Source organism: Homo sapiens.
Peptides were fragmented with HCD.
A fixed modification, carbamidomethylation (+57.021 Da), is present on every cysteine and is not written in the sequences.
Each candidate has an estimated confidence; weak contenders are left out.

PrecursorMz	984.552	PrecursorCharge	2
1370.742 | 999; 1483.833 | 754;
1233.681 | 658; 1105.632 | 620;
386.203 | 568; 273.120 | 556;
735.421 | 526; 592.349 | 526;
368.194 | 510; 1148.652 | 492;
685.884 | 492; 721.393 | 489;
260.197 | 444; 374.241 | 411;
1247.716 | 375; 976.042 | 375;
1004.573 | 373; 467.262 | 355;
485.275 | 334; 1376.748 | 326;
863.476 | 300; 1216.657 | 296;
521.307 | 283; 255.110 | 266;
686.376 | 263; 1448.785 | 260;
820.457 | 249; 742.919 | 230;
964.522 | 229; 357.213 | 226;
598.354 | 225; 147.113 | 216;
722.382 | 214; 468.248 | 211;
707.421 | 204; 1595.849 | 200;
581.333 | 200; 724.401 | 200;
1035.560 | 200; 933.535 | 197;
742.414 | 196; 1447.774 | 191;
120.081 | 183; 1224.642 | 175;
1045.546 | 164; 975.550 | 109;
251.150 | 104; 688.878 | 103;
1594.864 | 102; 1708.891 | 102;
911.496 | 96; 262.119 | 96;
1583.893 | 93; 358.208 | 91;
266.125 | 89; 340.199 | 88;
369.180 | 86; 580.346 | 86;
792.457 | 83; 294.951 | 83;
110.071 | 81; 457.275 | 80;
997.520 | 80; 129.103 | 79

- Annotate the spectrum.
  * 147.11 = y1 +K
* 260.20 = y2 +L
* 374.24 = y3 +N
* 521.31 = y4 +F
* 592.35 = y5 +A
* 721.39 = y6 +E
* 820.46 = y7 +V
* 933.54 = y8 +L
* 1004.57 = y9 +A
* 1105.63 = y10 +T
* 1233.68 = y11 +Q
* 1370.74 = y12 +H
* 685.88 = y12++
* 1483.83 = y13 +L
* 742.41 = y13++
* 273.12 = b3 +GNT
* 386.20 = b4 +L
* 485.28 = b5 +V
* 598.35 = b6 +L
* 735.42 = b7 +H
* 863.48 = b8 +Q
* 964.52 = b9 +T
* 1035.56 = b10 +A
* 1148.65 = b11 +L
* 1247.72 = b12 +V
* 1376.75 = b13 +E
* 688.88 = b13++
* 1447.77 = b14 +A
* 724.40 = b14++
* 1594.86 = b15 +F
* 1708.89 = b16 +N
* 911.50 = b17++ +L
* 129.10 = y1-H2O
* 357.21 = y3-NH3
* 1216.66 = y11-NH3
* 255.11 = b3-H2O
* 368.19 = b4-H2O
* 369.18 = b4-NH3
* 467.26 = b5-H2O
* 468.25 = b5-NH3
* 580.35 = b6-H2O
* 581.33 = b6-NH3
* 358.21 = a4
* 457.28 = a5
* 707.42 = a7
* 975.55 = p-H2O++
* 976.04 = p-NH3++
* 251.15 = int. LH
* 262.12 = int. FN
* 266.13 = int. HQ
* 110.07 = H immonium
* 120.08 = F immonium
* 742.92 = y13++ isotope
* 1448.79 = b14 isotope

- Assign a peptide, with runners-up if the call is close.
  GNTLVLHQTALVEAFNLK
Confidence in the match: 0.99